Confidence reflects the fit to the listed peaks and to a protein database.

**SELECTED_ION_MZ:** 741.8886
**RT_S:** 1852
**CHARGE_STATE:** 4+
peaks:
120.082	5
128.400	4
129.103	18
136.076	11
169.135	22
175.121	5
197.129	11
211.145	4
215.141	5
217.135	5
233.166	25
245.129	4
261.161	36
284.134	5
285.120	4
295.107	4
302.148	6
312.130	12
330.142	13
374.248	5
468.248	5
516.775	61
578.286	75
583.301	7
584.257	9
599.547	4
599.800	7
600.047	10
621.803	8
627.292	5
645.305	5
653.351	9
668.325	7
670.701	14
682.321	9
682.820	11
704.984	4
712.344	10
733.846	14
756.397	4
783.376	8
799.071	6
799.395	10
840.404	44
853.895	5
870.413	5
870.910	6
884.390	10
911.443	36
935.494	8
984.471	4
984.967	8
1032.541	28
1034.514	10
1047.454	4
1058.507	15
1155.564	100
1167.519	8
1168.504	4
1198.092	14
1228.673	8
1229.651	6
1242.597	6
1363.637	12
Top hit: FIIPVPNGFTETHPADPVPPGQPHPFR 0.90
PTMs: none | Calculated monoisotopic mass: 2963.5082 Da | Explained intensity: 26% | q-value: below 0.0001 | Protein: Chromosomal replication initiator protein DnaA (dnaA, A0A8S0WE37) | Protein's organism: Acididesulfobacillus acetoxydans | Neutral mass: 2963.525 Da
Peak assignments: 175.121: y1; 653.351: y5; 935.494: y8; 468.248: y8²⁺; 1032.541: y9; 516.775: y9²⁺; 1228.673: y11; 756.397: y14²⁺; 1198.092: y22²⁺; 799.071: y22³⁺; 261.161: b2; 374.248: b3; 233.166: a2; 120.082: immonium F

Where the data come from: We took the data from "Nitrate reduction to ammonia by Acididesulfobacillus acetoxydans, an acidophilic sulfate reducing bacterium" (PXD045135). The sample under study is from Acididesulfobacillus acetoxydans. Sample details: strain: DSM 29876; material: cells; medium: anoxic basal medium with glycerol and yeast extract; time: mid-exponential phase; treatment: nitrate as electron acceptor (20 mM nitrate). The enzyme used for digestion was trypsin. The instrument was Orbitrap Exploris 480, and the fragmentation method was HCD.